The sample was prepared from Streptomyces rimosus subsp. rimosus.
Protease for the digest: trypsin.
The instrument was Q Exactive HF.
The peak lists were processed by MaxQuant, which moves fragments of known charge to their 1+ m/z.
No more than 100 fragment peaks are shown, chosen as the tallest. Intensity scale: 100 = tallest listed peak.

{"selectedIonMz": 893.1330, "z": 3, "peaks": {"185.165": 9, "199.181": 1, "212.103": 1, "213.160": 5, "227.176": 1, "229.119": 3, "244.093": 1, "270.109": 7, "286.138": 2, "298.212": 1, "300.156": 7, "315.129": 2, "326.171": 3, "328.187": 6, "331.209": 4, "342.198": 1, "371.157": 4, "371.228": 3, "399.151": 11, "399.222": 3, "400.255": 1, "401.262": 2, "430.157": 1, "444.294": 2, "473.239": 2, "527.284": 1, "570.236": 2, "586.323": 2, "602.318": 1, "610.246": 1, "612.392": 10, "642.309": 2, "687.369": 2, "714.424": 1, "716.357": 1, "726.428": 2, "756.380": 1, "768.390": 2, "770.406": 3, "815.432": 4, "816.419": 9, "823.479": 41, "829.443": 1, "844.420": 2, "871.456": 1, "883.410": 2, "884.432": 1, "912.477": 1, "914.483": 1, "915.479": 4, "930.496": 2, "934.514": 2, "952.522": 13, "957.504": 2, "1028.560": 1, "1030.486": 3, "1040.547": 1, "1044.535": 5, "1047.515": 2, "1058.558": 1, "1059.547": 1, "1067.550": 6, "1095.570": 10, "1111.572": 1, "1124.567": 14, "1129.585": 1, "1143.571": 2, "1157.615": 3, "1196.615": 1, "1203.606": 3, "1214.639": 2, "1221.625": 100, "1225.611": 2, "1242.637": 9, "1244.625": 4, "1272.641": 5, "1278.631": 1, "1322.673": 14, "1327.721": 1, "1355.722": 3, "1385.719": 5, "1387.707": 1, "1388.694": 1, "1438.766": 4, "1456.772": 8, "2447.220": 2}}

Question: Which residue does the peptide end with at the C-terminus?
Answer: Arginine [R].

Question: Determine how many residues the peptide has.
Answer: It contains 26 residues.

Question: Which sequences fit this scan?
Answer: VLDAGADKPLDFLTPGDEPNPALGVR, 99%

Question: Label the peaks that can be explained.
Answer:
185.165 → a2
212.103 → internal-PN
213.160 → b2
229.119 → internal-LD
244.093 → internal-DAG
270.109 → internal-PGD
300.156 → internal-LDA
315.129 → internal-DAGA
326.171 → internal-PLD
328.187 → b3
331.209 → y3
371.157 → internal-TPGD
371.228 → a4
399.151 → internal-PGDE
399.222 → b4
444.294 → y4
473.239 → internal-PLDF
527.284 → b6
586.323 → internal-PLDFL
610.246 → internal-PGDEPN
642.309 → b7
687.369 → internal-PLDFLT
726.428 → y7
770.406 → b8
823.479 → y8
934.514 → y9-H2O
952.522 → y9
1067.550 → y10
1095.570 → b11
1111.572 → y21++
1124.567 → y11
1203.606 → y12-H2O
1214.639 → a12
1221.625 → y12
1225.611 → b12-NH3
1242.637 → b12
1322.673 → y13
1327.721 → a13
1355.722 → b13
1438.766 → b14-H2O
1456.772 → b14
2447.220 → y24-H2O

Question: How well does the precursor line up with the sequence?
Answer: Calc. m/z 893.1326, error +0.5 ppm.

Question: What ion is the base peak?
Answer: Assignment for m/z 1221.625: y12, i.e. the last 12 residues (PGDEPNPALGVR), charge 1+.

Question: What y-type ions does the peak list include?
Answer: y3, y4, y7, y8, y9, y10, y11, y12, y13 and y21.